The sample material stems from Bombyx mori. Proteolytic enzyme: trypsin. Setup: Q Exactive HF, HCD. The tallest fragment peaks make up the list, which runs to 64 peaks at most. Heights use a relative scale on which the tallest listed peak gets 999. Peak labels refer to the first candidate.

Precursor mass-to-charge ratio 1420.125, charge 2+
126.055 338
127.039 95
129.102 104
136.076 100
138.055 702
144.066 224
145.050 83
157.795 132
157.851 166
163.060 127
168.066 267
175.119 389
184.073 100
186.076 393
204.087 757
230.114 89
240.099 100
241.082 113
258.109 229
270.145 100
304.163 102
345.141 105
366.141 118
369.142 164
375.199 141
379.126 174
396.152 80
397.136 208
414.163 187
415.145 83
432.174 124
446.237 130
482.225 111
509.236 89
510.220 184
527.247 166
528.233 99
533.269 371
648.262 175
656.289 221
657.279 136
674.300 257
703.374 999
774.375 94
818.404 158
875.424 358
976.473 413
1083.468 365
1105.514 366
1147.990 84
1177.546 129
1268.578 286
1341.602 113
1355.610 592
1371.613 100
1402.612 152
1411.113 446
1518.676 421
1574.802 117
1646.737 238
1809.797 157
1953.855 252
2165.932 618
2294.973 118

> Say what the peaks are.
175.119 → y1 +R
304.163 → y2 +E
375.199 → y3 +A
446.237 → y4 +A
533.269 → y5 +S
703.374 → y7 +GI
818.404 → y8 +N[+0.9840]
875.424 → y9 +G
976.473 → y10 +T
1105.514 → y11 +E
1268.578 → y12 +Y
1355.610 → y13 +S
1518.676 → y14 +Y
1646.737 → y15 +Q
1809.797 → y16 +Y
1953.855 → y18 +GS
2165.932 → y20 +PD
1083.468 → y20^2
2294.973 → y21 +E
1147.990 → y21^2
258.109 → b2 +QE
345.141 → b3 +S
432.174 → b4 +S
674.300 → b6 +IE
240.099 → b2-H2O
241.082 → b2-NH3
414.163 → b4-H2O
415.145 → b4-NH3
527.247 → b5-H2O
528.233 → b5-NH3
656.289 → b6-H2O
657.279 → b6-NH3
230.114 → a2
1411.113 → parent-H2O^2
648.262 → internal PDGSYQ
136.076 → immonium Y

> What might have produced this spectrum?
QESSIEPDGSYQYSYETGN[+0.9840]GISAAER
ID confidence: confident

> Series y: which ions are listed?
y1, y2, y3, y4, y5, y7, y8, y9, y10, y11, y12, y13, y14, y15, y16, y18, y20 and y21.

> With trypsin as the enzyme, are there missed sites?
None.